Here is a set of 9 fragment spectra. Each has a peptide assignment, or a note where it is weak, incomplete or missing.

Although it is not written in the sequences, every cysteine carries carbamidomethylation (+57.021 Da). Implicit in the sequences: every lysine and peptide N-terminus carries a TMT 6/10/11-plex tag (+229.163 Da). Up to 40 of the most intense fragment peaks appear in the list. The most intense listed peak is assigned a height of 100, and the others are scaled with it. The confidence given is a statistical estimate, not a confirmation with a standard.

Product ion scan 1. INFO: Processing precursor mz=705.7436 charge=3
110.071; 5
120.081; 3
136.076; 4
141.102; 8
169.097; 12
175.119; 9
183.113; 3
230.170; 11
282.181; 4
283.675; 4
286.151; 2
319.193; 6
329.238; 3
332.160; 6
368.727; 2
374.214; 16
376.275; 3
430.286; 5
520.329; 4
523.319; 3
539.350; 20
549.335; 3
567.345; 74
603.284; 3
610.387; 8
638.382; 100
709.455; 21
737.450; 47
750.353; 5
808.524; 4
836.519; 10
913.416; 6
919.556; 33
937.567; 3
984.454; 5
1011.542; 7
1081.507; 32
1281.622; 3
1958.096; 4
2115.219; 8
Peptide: LQDRGPDVLTATVSGK
Confidence: tentative, 60%
Other candidates: n/a
Fragment assignments: 230.170 -> cleaved tag | 2115.219 -> parent | 1011.542 -> b7 | 520.329 -> y3 | 376.275 -> y1

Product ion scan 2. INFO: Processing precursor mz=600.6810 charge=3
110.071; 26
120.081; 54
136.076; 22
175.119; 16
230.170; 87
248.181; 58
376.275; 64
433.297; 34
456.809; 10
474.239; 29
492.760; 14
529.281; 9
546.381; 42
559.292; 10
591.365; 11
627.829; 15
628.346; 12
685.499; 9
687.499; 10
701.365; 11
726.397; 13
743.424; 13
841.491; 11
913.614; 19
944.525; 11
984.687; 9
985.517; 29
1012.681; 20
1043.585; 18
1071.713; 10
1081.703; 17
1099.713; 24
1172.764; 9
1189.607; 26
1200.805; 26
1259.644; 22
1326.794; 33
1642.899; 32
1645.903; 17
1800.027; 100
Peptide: EDLRLPEGDLGK
Confidence: firm, 99%
Other candidates: n/a
Mods: only the fixed ones; Monoisotopic mass: 1799.0195 Da; Explained intensity: 44%
Fragment assignments: 1800.027 -> parent | 230.170 -> cleaved tag | 376.275 -> y1 | 546.381 -> y3 | 433.297 -> y2 | 1326.794 -> y10 | 474.239 -> b2 | 627.829 -> b9(2+) | 743.424 -> b4 | 726.397 -> b4-NH3 | 944.525 -> y7

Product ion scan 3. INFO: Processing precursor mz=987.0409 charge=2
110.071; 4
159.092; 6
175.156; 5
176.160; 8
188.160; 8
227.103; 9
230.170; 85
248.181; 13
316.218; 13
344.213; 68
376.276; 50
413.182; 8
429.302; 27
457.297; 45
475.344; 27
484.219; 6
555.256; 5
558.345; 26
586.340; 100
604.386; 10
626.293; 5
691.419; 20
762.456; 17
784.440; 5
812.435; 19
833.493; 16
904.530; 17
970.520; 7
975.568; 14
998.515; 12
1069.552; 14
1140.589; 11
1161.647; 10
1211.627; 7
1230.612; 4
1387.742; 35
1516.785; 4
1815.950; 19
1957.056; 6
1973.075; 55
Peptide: NLEPEWAAAASEVK
Confidence: firm, 99%
Other candidates: n/a
Mods: only the fixed ones; Monoisotopic mass: 1972.0671 Da; Explained intensity: 92%
Fragment assignments: 586.340 -> b3 | 230.170 -> cleaved tag | 344.213 -> b1 | 1973.075 -> parent | 376.276 -> y1 | 457.297 -> b2 | 1387.742 -> y11 | 429.302 -> a2 | 475.344 -> y2 | 558.345 -> a3 | 691.419 -> y4 | 812.435 -> b5 | 904.530 -> y7 | 762.456 -> y5 | 833.493 -> y6 | 975.568 -> y8 | 1069.552 -> b7 | 316.218 -> a1 | 998.515 -> b6 | 1140.589 -> b8 | 1161.647 -> y9 | 604.386 -> y3 | 227.103 -> internal EP | 413.182 -> internal PEW | 970.520 -> a6 | 1211.627 -> b9 | 159.092 -> immonium W | 484.219 -> internal PEWA | 555.256 -> internal PEWAA | 784.440 -> a5 | 626.293 -> internal PEWAAA | 1516.785 -> y12

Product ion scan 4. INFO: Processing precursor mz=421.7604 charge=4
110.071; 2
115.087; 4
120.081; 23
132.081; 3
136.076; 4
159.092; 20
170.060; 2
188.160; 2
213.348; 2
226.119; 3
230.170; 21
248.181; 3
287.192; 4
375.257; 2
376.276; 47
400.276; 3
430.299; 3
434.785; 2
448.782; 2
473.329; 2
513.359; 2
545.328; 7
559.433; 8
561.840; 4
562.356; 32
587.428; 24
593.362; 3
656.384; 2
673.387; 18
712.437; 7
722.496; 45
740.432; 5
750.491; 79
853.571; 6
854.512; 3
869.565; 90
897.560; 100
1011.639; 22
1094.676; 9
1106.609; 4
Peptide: KYFPQWK
Confidence: firm, 98%
Other candidates: n/a
Mods: only the fixed ones; Monoisotopic mass: 1683.0117 Da; Explained intensity: 84%
Fragment assignments: 897.560 -> b3 | 869.565 -> a3 | 750.491 -> b2 | 376.276 -> y1 | 722.496 -> a2 | 562.356 -> y2 | 587.428 -> b1 | 120.081 -> immonium F | 230.170 -> cleaved tag | 159.092 -> immonium W | 673.387 -> y3-NH3 | 559.433 -> a1 | 545.328 -> y2-NH3 | 561.840 -> b5(2+) | 136.076 -> immonium Y | 226.119 -> internal PQ

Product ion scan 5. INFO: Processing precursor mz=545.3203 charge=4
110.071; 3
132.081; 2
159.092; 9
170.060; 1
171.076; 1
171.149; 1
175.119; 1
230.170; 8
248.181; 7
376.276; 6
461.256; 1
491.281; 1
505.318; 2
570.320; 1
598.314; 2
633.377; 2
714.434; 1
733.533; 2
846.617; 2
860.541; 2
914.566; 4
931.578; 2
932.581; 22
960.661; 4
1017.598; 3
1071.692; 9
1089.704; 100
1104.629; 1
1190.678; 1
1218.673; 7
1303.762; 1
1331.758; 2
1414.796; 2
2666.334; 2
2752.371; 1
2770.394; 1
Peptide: SVKEDSNLTLQEK
Confidence: good, 90%
Other candidates: n/a
Mods: only the fixed ones; Monoisotopic mass: 2177.2512 Da; Explained intensity: 16%
Fragment assignments: 230.170 -> cleaved tag | 1218.673 -> b7 | 376.276 -> y1 | 1017.598 -> b5 | 1414.796 -> b9-H2O | 505.318 -> y2 | 633.377 -> y3 | 1331.758 -> b8 | 1190.678 -> a7 | 1104.629 -> b6 | 1303.762 -> a8

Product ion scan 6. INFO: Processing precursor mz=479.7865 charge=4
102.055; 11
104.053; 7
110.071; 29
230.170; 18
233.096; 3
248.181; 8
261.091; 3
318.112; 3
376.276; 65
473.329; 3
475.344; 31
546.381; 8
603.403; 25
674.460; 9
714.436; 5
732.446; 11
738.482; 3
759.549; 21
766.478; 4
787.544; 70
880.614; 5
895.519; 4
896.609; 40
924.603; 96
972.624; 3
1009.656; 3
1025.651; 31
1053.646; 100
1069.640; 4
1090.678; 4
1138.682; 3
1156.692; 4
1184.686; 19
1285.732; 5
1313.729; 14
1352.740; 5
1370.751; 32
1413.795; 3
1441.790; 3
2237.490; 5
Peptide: SKLHEMEGAVK
Confidence: firm, 99%
Other candidates: n/a
Mods: only the fixed ones; Monoisotopic mass: 1915.1170 Da; Explained intensity: 93%
Fragment assignments: 1053.646 -> b5 | 924.603 -> b4 | 787.544 -> b3 | 376.276 -> y1 | 896.609 -> a4 | 1370.751 -> b8 | 1025.651 -> a5 | 475.344 -> y2 | 110.071 -> immonium H | 603.403 -> y4 | 759.549 -> a3 | 1184.686 -> b6 | 230.170 -> cleaved tag | 1313.729 -> b7 | 102.055 -> immonium E | 732.446 -> y5 | 674.460 -> b2 | 546.381 -> y3 | 104.053 -> immonium M | 1352.740 -> b8-H2O | 714.436 -> y5-H2O | 1285.732 -> a7 | 1156.692 -> a6 | 1413.795 -> a9 | 233.096 -> internal EM-CO | 261.091 -> internal EM | 1441.790 -> b9 | 318.112 -> internal MEG

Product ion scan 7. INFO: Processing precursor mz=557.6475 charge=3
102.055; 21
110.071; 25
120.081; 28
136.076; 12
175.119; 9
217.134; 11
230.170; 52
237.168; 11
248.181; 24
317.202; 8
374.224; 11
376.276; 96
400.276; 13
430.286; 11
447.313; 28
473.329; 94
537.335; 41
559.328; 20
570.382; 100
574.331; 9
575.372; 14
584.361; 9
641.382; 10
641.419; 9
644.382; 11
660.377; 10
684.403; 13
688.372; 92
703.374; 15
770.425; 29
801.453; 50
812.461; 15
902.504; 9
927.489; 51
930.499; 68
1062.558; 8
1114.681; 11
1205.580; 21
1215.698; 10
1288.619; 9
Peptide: GSPLGEVVEQGITR
Confidence: good, 90%
Other candidates: n/a
Mods: only the fixed ones; Monoisotopic mass: 1669.9202 Da; Explained intensity: 15%
Fragment assignments: 230.170 -> cleaved tag | 770.425 -> b6 | 102.055 -> immonium E | 703.374 -> y6 | 374.224 -> b2 | 641.382 -> b5 | 175.119 -> y1 | 584.361 -> b4 | 574.331 -> y5

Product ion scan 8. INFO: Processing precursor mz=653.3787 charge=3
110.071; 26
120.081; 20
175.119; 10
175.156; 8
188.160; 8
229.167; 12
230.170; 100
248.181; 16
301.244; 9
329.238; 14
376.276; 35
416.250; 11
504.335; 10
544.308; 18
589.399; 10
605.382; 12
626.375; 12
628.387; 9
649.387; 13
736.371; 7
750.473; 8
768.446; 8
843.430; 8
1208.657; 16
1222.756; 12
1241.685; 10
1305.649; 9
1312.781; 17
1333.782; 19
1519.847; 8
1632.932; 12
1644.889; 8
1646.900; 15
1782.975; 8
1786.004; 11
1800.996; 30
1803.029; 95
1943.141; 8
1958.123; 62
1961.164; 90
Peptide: YIDDKDVFQK
Confidence: good, 90%
Other candidates: n/a
Mods: only the fixed ones; Monoisotopic mass: 1957.1129 Da; Explained intensity: 33%
Fragment assignments: 230.170 -> cleaved tag | 1958.123 -> parent | 376.276 -> y1 | 120.081 -> immonium F | 1208.657 -> b6 | 1222.756 -> y6 | 504.335 -> y2 | 750.473 -> y4 | 736.371 -> b4

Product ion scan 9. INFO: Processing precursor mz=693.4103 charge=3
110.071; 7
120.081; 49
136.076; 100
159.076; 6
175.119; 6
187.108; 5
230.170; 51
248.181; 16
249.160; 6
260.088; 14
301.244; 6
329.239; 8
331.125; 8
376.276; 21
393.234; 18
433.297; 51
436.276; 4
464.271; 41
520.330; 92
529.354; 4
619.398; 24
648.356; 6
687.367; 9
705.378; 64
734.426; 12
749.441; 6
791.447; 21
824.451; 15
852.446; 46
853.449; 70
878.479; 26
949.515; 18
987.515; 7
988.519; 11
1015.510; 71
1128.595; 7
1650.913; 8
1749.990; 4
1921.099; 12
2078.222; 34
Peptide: VVTYGMANLLTGPKR
Confidence: good, 90%
Other candidates: n/a
Mods: only the fixed ones; Monoisotopic mass: 2077.2124 Da; Explained intensity: 23%
Fragment assignments: 136.076 -> immonium Y | 230.170 -> cleaved tag | 2078.222 -> parent | 329.239 -> b1 | 1650.913 -> y13 | 301.244 -> a1 | 749.441 -> b5 | 175.119 -> y1 | 529.354 -> b3 | 1749.990 -> y14

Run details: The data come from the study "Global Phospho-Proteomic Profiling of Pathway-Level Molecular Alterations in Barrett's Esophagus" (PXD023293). The sample was obtained from Homo sapiens. The proteins had been digested by trypsin. The peptides were measured on Q Exactive HF-X. Fragments with a clear isotope pattern were recalculated as singly charged ions.